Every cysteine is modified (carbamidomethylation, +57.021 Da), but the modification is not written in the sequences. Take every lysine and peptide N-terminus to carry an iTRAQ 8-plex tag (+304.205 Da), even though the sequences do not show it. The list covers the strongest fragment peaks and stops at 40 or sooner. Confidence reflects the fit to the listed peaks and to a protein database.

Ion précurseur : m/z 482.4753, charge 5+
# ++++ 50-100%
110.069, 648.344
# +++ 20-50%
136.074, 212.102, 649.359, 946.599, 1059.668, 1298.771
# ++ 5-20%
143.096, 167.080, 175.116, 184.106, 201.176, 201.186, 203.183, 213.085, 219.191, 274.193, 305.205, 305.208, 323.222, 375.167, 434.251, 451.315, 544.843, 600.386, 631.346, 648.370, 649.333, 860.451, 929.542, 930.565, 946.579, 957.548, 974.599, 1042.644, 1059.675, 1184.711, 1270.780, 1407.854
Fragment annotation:
175.116,y1+
648.344,y5+
974.599,b5+
1184.711,b7+
1298.771,b8+
929.542,b13++
600.386,b2-NH3+
957.548,b5-NH3+
212.102,PN internal
213.085,PD internal
375.167,PNY internal
110.069,immonium H
136.074,immonium Y
Candidate sequences: {"RRPPYIPNHIPDPNYVR": "strong"}
Mods: only the fixed ones
Error: +9.2 ppm
Intensity explained: 54%
Bonds covered: 6 of 16
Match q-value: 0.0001
Measured neutral mass: 2407.340 Da

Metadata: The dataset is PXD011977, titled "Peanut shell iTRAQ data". The sample was obtained from Arachis hypogaea. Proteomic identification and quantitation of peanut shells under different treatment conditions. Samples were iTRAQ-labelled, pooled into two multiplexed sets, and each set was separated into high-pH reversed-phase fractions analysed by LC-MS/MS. Sample conditions: run type: fraction series; material: shell; extract: high-pH reversed-phase peptide fraction; itraq channels: mixed treatment conditions. Proteolytic enzyme: trypsin. Mass spectrometer: TripleTOF 5600.